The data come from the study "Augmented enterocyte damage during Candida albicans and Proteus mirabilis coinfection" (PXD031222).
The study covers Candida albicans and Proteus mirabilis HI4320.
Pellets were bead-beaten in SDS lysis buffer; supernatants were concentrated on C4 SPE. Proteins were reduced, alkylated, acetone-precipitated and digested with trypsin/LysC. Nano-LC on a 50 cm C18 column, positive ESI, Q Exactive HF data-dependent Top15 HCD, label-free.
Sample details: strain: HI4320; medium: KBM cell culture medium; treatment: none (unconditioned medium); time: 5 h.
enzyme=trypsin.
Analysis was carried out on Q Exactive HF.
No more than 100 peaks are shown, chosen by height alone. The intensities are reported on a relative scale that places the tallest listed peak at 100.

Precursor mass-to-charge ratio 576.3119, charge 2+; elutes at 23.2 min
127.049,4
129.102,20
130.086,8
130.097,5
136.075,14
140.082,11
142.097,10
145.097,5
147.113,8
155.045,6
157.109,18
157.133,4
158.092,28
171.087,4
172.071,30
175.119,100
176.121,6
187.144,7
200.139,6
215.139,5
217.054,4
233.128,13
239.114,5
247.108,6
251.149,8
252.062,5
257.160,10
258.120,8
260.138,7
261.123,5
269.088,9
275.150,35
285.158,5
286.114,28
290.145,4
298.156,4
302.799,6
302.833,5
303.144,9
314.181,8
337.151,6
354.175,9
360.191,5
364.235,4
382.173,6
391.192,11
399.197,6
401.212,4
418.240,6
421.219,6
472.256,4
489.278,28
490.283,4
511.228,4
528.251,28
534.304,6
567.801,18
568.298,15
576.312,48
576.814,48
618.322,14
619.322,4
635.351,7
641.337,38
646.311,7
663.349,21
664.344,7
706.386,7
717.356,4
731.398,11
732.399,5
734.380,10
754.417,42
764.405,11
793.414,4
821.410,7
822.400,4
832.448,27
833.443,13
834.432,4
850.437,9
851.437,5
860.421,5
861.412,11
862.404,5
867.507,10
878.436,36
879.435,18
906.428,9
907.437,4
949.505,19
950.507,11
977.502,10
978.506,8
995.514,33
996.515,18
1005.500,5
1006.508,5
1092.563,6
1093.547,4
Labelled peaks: 175.119 y1 +R, 418.240 y4 +SGV, 489.278 y5 +A, 618.322 y6 +E, 731.398 y7 +I, 832.448 y8 +T, 995.514 y9 +Y, 421.219 b3 +RYT, 534.304 b4 +I, 663.349 b5 +E, 734.380 b6 +A, 821.410 b7 +S, 878.436 b8 +G, 977.502 b9 +V, 157.109 y1-H2O, 158.092 y1-NH3, 257.160 y2-NH3, 314.181 y3-NH3, 401.212 y4-NH3, 472.256 y5-NH3, 303.144 b2-NH3, 646.311 b5-NH3, 717.356 b6-NH3, 860.421 b8-H2O, 861.412 b8-NH3, 635.351 a5, 706.386 a6, 793.414 a7, 850.437 a8, 949.505 a9, 567.801 prec-NH3^2, 576.312 prec^2, 187.144 internal TI-CO, 215.139 internal TI, 136.075 imm. Y, 176.121 y1 iso1, 490.283 y5 iso1, 568.298 prec-NH3^2 iso1, 576.814 prec^2 iso1, 619.322 y6 iso1, 732.399 y7 iso1, 851.437 a8 iso1, 879.435 b8 iso1, 950.507 a9 iso1, 978.506 b9 iso1, 996.515 y9 iso1
Ranking:
#1 RYTIEASGVR [very high]
Matched intensity: 57% | Cleavages seen: 9 of 9 | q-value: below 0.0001 | Taxon: Proteus mirabilis